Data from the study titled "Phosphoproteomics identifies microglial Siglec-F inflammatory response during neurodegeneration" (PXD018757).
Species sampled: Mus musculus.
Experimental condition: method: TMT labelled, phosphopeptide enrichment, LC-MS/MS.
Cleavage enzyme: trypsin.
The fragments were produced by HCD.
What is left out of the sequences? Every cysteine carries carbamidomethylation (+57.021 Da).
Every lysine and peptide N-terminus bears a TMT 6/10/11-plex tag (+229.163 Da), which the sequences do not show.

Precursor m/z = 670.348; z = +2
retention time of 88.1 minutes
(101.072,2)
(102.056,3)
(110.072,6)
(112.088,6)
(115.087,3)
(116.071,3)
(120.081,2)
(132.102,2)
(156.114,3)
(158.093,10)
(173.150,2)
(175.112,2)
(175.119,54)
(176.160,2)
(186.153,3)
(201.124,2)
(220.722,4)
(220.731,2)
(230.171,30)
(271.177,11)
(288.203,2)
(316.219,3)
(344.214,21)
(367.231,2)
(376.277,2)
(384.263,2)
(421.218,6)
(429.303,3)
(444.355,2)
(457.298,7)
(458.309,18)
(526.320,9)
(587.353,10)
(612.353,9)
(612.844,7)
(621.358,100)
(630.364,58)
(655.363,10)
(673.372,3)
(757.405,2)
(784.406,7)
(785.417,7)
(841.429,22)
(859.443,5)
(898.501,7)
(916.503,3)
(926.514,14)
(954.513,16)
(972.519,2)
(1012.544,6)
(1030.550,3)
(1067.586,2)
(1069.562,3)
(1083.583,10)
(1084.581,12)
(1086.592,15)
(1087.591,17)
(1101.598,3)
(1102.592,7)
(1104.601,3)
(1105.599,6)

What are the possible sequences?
{"NLS[+79.9663]EEGLLR": 0.99}

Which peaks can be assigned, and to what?
102.056  imm(E)
112.088  imm(R-NH3)
158.093  y1-NH3
175.119  y1
230.171  tag ion
271.177  y2-NH3
288.203  y2
316.219  a1
344.214  b1
384.263  y3-NH3
429.303  a2
457.298  b2
458.309  y4
526.320  b3-H3PO4
587.353  y5
621.358  p-H3PO4++
655.363  b4-H3PO4
784.406  b5-H3PO4
785.417  y7-H3PO4
841.429  b6-H3PO4
898.501  y8-H3PO4
954.513  b7-H3PO4
1067.586  b8-H3PO4

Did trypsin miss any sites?
No missed sites.

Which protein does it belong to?
General transcription factor 3C polypeptide 1 (Gtf3c1, Q8K284), residues 665 to 673.